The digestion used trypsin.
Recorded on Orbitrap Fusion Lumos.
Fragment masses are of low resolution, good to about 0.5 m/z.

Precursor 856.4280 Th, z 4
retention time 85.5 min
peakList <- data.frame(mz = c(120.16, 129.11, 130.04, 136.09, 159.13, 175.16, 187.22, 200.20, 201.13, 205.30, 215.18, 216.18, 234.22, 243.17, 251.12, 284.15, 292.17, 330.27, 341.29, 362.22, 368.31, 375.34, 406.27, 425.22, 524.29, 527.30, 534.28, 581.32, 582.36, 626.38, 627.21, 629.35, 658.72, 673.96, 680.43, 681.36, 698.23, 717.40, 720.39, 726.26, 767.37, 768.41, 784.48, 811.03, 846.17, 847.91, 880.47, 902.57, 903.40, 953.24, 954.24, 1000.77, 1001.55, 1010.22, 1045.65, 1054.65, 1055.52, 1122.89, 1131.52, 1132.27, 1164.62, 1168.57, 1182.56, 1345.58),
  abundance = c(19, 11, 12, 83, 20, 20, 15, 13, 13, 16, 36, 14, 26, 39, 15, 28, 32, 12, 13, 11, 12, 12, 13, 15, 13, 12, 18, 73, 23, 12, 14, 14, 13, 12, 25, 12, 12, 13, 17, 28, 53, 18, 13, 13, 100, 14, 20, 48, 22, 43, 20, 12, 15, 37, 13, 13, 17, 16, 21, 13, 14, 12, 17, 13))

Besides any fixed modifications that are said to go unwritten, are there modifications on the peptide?
The answer is no.

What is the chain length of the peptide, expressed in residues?
Its length is 31 residues.

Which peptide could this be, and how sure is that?
* LEYQWTNNIGNANTIGTRPDNGLLSVGVSYR, very strong, 99%

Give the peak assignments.
175.16 [y1] | 425.22 [y3] | 524.29 [y4] | 581.32 [y5] | 680.43 [y6] | 767.37 [y7] | 880.47 [y8] | 1164.62 [y11] | 846.17 [y16++] | 902.57 [y17++] | 953.24 [y18++] | 1010.22 [y19++] | 673.96 [y19+++] | 1045.65 [y20++] | 1131.52 [y22++] | 243.17 [b2] | 406.27 [b3] | 534.28 [b4] | 720.39 [b5] | 215.18 [a2] | 136.09 [imm Y] | 159.13 [imm W] | 582.36 [y5 isotope] | 681.36 [y6 isotope] | 768.41 [y7 isotope]